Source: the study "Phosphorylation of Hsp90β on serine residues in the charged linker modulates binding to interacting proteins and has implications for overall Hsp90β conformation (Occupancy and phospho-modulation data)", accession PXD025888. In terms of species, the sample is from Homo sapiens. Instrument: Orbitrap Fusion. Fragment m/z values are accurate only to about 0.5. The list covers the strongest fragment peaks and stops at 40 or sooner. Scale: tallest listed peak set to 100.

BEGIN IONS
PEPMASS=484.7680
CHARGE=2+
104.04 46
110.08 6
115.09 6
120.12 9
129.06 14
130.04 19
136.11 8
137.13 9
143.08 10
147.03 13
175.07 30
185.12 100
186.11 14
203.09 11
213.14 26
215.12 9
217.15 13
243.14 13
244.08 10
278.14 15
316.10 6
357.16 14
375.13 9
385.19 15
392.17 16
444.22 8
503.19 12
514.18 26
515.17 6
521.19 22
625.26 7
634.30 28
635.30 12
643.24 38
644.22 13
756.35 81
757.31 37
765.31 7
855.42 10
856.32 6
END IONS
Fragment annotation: y(3) +AER[Label:13C(6)15N(4)] at 385.19 | y(4) +E at 514.18 | y(5) +E at 643.24 | y(6) +I at 756.35 | y(7) +V at 855.42 | b(2) +LV at 213.14 | y(5)-H2O at 625.26 | y(1) or a(2) at 185.12 | y(4) 13C at 515.17 | y(5) 13C at 644.22 | y(6) 13C at 757.31 | y(7) 13C at 856.32
Candidate peptides:
* LVIEEAER[Label:13C(6)15N(4)]: confident, 99%
Elemental formula: C35[13C]6H71N7[15N]4O15; Monoisotopic mass: 967.5214 Da; Error: +0.1 ppm; Bond coverage: 5 of 7; Protein: T-complex protein 1 subunit delta (CCT4, P50991); Position in protein: 396-403; Taxon: Homo sapiens